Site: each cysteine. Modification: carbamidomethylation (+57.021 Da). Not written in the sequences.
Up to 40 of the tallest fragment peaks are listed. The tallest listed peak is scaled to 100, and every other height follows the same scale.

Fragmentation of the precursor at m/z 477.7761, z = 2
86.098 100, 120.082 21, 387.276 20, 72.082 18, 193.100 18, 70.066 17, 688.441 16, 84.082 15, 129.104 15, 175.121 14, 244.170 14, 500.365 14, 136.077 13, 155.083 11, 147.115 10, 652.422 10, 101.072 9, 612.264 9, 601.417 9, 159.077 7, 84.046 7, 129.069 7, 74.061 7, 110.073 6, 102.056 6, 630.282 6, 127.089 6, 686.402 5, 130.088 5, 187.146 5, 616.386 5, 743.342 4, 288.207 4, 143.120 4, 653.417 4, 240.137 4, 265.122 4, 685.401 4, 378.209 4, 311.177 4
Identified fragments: no assignments
Peptide call: no confident match

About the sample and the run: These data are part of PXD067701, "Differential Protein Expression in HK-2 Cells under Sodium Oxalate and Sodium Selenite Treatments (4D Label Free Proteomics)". The biological material was derived from Homo sapiens. Experimental condition: strain: HK-2; material: cells; treatment: sodium oxalate. Proteins were subjected to digestion with trypsin. Mass spectrometer Q Exactive, fragmentation HCD.